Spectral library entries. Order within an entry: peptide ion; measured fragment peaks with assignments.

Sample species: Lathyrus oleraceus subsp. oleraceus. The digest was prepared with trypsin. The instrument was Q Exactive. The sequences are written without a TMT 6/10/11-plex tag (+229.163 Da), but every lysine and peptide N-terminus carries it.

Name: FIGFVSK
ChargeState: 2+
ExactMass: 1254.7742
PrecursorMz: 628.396
mass_to_charge: [110.0712, 120.0809, 136.0757, 169.1332, 173.1496, 175.1188, 176.1595, 186.1528, 188.1596, 229.1668, 230.1700, 248.1806, 253.2442, 255.2500, 257.2575, 259.2634, 273.1589, 273.2123, 301.2072, 315.2593, 318.1801, 329.2388, 343.2536, 349.2431, 349.3046, 376.2751, 377.2382, 386.2588, 414.2904, 462.3281, 463.3072, 464.2720, 480.3147, 490.3229, 527.3757, 547.3436, 554.3853, 562.3757, 615.3760, 617.3707, 666.4174, 694.4124, 709.4438, 765.4843, 766.4652, 793.4807, 879.5480, 880.5109, 898.5215, 1026.6219, 1083.6429, 1097.6555, 1098.6503, 1100.6600, 1255.7789]
rel_int: [6, 8, 2, 1, 5, 3, 1, 7, 4, 2, 68, 9, 100, 76, 51, 33, 1, 1, 2, 2, 3, 1, 2, 19, 2, 11, 34, 3, 2, 4, 18, 1, 1, 9, 1, 15, 1, 7, 1, 1, 11, 16, 5, 3, 15, 5, 9, 1, 1, 5, 2, 1, 6, 11, 24]
ann: [null, "imm. F", null, null, null, null, null, null, null, null, "whole tag", null, null, null, null, null, null, null, null, null, "internal-IGF", null, null, "a1", null, "y1", "b1", null, null, "a2", "y2", null, null, "b2", null, "b3", null, "y3", null, null, "a4", "b4", "y4", "a5", "y5", "b5", "y6", "b6", null, null, null, null, null, null, "prec"]
Confidence: high, 99%

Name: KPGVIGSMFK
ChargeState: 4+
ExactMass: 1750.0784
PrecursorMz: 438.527
mass_to_charge: [110.0716, 120.0810, 136.0757, 143.0815, 155.0815, 171.1125, 173.1496, 175.1189, 186.1532, 188.1593, 226.1550, 230.1701, 247.1973, 248.1810, 251.1209, 251.2479, 254.1499, 255.2601, 257.2641, 259.2665, 262.1754, 331.2540, 343.2538, 351.3113, 359.2493, 367.1438, 376.2754, 400.2762, 406.2903, 420.2913, 429.3021, 462.3266, 475.3443, 490.3236, 505.3364, 523.3443, 540.8539, 559.4319, 567.8766, 587.4277, 654.3861, 654.4462, 682.4457, 713.5065, 718.4526, 719.4564, 731.4210, 741.5022, 812.5758, 840.5696, 852.5513, 865.6096, 875.5743, 910.6652, 925.6599, 953.6548, 966.6874, 1010.6768, 1067.7072, 1069.7135, 1079.6965, 1097.7085, 1176.8649, 1187.8007]
rel_int: [3, 31, 1, 3, 3, 1, 1, 3, 1, 2, 2, 25, 2, 3, 1, 22, 3, 23, 26, 42, 1, 2, 3, 2, 1, 3, 50, 2, 4, 2, 4, 1, 1, 2, 3, 41, 2, 12, 1, 22, 3, 2, 1, 7, 1, 1, 1, 37, 100, 70, 2, 3, 5, 2, 13, 26, 3, 50, 1, 22, 16, 17, 1, 1]
ann: [null, "imm. F", null, null, "internal-PG", "internal-IG", null, null, null, null, null, "whole tag", null, null, null, null, "internal-PGV", null, null, null, "y2^2+", null, null, null, "y1-NH3", null, "y1", null, null, null, null, null, null, null, "y2-H2O", "y2", null, "a1", null, "b1", "y3", null, null, "a3", null, null, null, "b3", "a4", "b4", null, null, null, null, "a5", "b5", null, "b6", null, "a7", "b7-H2O", "b7", null, null]
Confidence: high, 99%

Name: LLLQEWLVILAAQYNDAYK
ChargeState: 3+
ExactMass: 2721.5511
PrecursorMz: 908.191
mass_to_charge: [110.0718, 120.0809, 132.0808, 136.0757, 159.0916, 173.1496, 175.1191, 185.1284, 185.1648, 187.0851, 199.1805, 213.1596, 215.1394, 226.1189, 227.1747, 230.1701, 248.1803, 253.2484, 255.2528, 257.2613, 259.2672, 283.1406, 302.1501, 343.2538, 349.2432, 376.2756, 413.7657, 428.3439, 433.2969, 444.3019, 448.2747, 456.3386, 492.8088, 520.3287, 533.3268, 539.3396, 569.4219, 591.3704, 610.3759, 612.8837, 665.8416, 668.4268, 697.4797, 704.4541, 725.4047, 726.3983, 741.4706, 758.8801, 760.4530, 782.3712, 798.5295, 819.9338, 826.5230, 839.4459, 864.6060, 984.6076, 996.6323, 1002.5093, 1012.6035, 1125.6832, 1224.7590, 1643.4194, 2511.8640, 2764.7356]
rel_int: [11, 21, 4, 13, 51, 3, 5, 4, 5, 4, 5, 4, 4, 4, 4, 52, 5, 71, 53, 43, 37, 3, 4, 8, 4, 32, 8, 3, 6, 7, 3, 9, 5, 6, 3, 18, 19, 10, 27, 3, 3, 3, 17, 4, 6, 3, 4, 5, 10, 3, 4, 3, 100, 14, 4, 10, 5, 13, 62, 45, 17, 4, 5, 7]
ann: [null, null, null, "imm. Y", "imm. W", null, null, "internal-LA", "internal-LV-CO", null, "internal-LL-CO", "internal-LV", null, null, "internal-LL", "whole tag", null, null, null, null, null, null, null, "b1", null, "y1", null, "a2", null, null, null, "b2", null, null, null, "y2", "b3", null, "y3", null, null, null, "b4", null, "y4", null, null, null, null, null, "a5", null, "b5", "y5", null, "a6", null, "y6", "b6", "b7", "b8", null, null, null]
Confidence: high, 99%

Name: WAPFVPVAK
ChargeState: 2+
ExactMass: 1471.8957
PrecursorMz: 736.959
mass_to_charge: [110.0715, 120.0810, 136.0757, 169.0971, 169.1333, 173.1496, 175.1190, 175.1563, 186.1528, 187.0713, 188.1597, 197.1284, 217.1336, 229.1668, 230.1701, 245.1283, 248.1805, 253.2474, 255.2510, 257.2592, 259.2648, 315.1448, 315.2592, 316.1648, 343.2543, 344.1966, 351.3118, 367.2291, 376.2755, 387.2395, 388.2545, 416.2492, 447.3129, 456.3386, 459.2919, 475.3444, 487.2860, 488.3173, 514.2980, 546.3823, 584.3395, 589.3862, 603.4056, 643.4338, 690.4368, 703.4110, 718.4337, 730.4214, 731.4075, 742.5015, 758.4150, 801.4691, 802.4787, 819.4832, 830.4772, 848.5053, 889.5688, 948.5248, 977.6228, 986.6235, 1063.5492, 1120.5714, 1249.6151, 1472.9045]
rel_int: [9, 8, 5, 3, 4, 14, 3, 3, 7, 2, 4, 4, 8, 3, 100, 16, 10, 99, 77, 49, 36, 4, 5, 4, 9, 5, 4, 5, 34, 3, 21, 41, 22, 9, 9, 6, 27, 2, 5, 3, 2, 5, 7, 63, 5, 9, 18, 3, 19, 8, 2, 3, 9, 4, 11, 3, 2, 2, 4, 10, 6, 6, 5, 4]
ann: [null, "imm. F", null, null, null, null, null, null, null, null, null, null, null, null, "whole tag", null, null, null, null, null, null, null, null, "internal-APF", null, "internal-PFV", null, null, "y1", null, "a1", "b1", "y2", null, "a2", null, "b2", null, null, "y3", "b3", null, null, "y4", null, "a4", null, null, "b4", "y5", null, null, "a5", null, "b5", null, "y6", null, null, "y7", null, null, null, "prec"]
Confidence: high, 99%

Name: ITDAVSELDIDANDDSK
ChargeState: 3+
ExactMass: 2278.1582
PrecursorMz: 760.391
mass_to_charge: [120.0808, 159.0764, 169.0972, 173.1497, 175.1190, 183.1490, 186.0874, 186.1529, 187.0715, 189.0872, 197.1286, 199.0714, 201.1233, 203.0662, 217.0819, 225.1233, 229.1184, 230.1702, 241.0820, 245.0764, 253.2483, 255.2518, 257.2623, 259.2675, 262.1511, 315.2598, 325.1869, 342.2184, 343.2540, 376.2754, 399.7323, 408.7378, 427.1823, 444.3025, 445.1930, 463.3078, 547.3417, 559.3289, 578.3353, 593.3135, 602.3698, 630.3658, 656.3440, 689.4169, 693.3624, 701.4405, 729.4349, 729.4968, 778.3930, 790.3807, 798.4552, 807.4024, 816.4664, 861.4141, 878.4429, 917.5157, 927.5026, 945.5085, 976.4446, 993.4702, 1173.6215, 1191.7975, 1572.6759, 2037.3187]
rel_int: [6, 5, 5, 4, 5, 3, 4, 4, 4, 9, 3, 5, 13, 3, 21, 6, 12, 56, 3, 4, 65, 49, 30, 24, 9, 8, 5, 3, 16, 24, 6, 4, 4, 7, 4, 53, 3, 72, 25, 5, 3, 100, 4, 4, 18, 10, 65, 3, 5, 4, 35, 21, 28, 5, 13, 5, 13, 36, 4, 14, 31, 3, 3, 3]
ann: [null, "internal-DA-CO", null, null, null, null, "internal-AN", null, "internal-DA", "internal-TD-CO", null, "internal-TD-H2O", "internal-LD-CO", "internal-DS", "internal-TD", null, "internal-LD", "whole tag", null, null, null, null, null, null, null, "a1", null, null, "b1", "y1", null, null, null, "b2", "internal-SELD", "y2", null, "b3", "y3", null, "a4", "b4", null, null, "y4", "a5", "b5", null, null, "y5-NH3", "b6-H2O", "y5", "b6", "y6-NH3", "y6", "a7", "b7-H2O", "b7", "y7-NH3", "y7", "b9", null, null, null]
Confidence: high, 99%